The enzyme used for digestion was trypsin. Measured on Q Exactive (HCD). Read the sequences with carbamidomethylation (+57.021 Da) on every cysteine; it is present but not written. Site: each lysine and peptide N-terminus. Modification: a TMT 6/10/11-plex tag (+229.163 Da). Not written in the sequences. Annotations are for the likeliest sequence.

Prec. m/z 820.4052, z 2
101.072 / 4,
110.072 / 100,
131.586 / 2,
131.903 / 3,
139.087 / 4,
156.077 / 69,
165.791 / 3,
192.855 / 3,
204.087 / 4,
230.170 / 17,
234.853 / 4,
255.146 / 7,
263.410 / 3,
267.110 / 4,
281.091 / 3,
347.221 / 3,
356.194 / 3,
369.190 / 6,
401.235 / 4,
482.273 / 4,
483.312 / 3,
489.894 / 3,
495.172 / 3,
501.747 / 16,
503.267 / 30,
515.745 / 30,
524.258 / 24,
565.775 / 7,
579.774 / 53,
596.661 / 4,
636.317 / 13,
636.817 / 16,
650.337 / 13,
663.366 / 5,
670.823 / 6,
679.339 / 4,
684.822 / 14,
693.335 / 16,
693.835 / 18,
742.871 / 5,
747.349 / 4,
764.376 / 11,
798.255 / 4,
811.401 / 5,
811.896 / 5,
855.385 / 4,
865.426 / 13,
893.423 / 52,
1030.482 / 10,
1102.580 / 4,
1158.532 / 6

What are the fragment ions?
y1 +H (156.077); y2 +V (255.146); y3 +N (369.190); y4 +L (482.273); b3 +SAD (503.267); b4 +F (650.337); b5 +N (764.376); b6 +E (893.423); b7 +H (1030.482); b7^2 (515.745); b8 +Q (1158.532); b8^2 (579.774); b9^2 +L (636.317); b10^2 +N (693.335); b11^2 +V (742.871); b5-17 (747.349); b10-17^2 (684.822); a6 (865.426); prec-18^2 (811.401); prec-17^2 (811.896); int. EH (267.110); int. QLN (356.194); immonium Q (101.072); immonium H (110.072); intact tag (230.170); b9^2+i (636.817); b10^2+i (693.835)

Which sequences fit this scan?
SADFNEHQLNVH, 99%

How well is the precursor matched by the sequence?
From the calculated m/z, 820.4049, an error of +0.3 ppm follows.

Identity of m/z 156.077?
That's y1 at m/z 156.077, in other words the last residue (H), charge 1+.